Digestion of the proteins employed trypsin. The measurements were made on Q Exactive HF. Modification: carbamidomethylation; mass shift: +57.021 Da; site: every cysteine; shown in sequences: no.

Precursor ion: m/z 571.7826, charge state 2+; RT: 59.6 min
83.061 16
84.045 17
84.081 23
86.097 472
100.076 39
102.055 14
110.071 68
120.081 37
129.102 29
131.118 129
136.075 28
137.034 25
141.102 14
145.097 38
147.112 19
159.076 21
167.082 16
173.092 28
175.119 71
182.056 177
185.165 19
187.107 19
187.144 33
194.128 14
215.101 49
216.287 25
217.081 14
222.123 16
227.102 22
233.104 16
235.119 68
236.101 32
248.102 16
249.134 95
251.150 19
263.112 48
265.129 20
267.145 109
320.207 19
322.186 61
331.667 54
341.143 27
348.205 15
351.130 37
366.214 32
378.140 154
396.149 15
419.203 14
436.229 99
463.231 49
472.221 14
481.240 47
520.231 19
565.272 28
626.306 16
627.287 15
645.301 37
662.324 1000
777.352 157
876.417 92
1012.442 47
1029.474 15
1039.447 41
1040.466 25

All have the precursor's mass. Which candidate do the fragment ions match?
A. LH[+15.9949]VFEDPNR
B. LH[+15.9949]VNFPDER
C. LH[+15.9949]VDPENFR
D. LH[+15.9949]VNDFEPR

LH[+15.9949]VDPENFR, candidate C. Looking at matched b and y ions, we get 6 for A, 6 for B, 12 for C and 6 for D.

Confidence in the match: highly likely
Matched peaks: 662.324 y5; 86.097 imm L/I; 777.352 y6; 267.145 b2; 436.229 y3; 249.134 b2-H2O; 876.417 y7; 175.119 y1; 110.071 imm H; 322.186 y2; 331.667 y5++; 463.231 b4-H2O; 215.101 int. VD; 1012.442 y8-NH3; 481.240 b4; 120.081 imm F; 645.301 y5-NH3; 366.214 b3; 565.272 y4; 341.143 int. PEN; 227.102 int. PE; 187.107 int. VD-CO; 84.045 imm E-H2O; 1029.474 y8; 348.205 b3-H2O; 102.055 imm E; 419.203 y3-NH3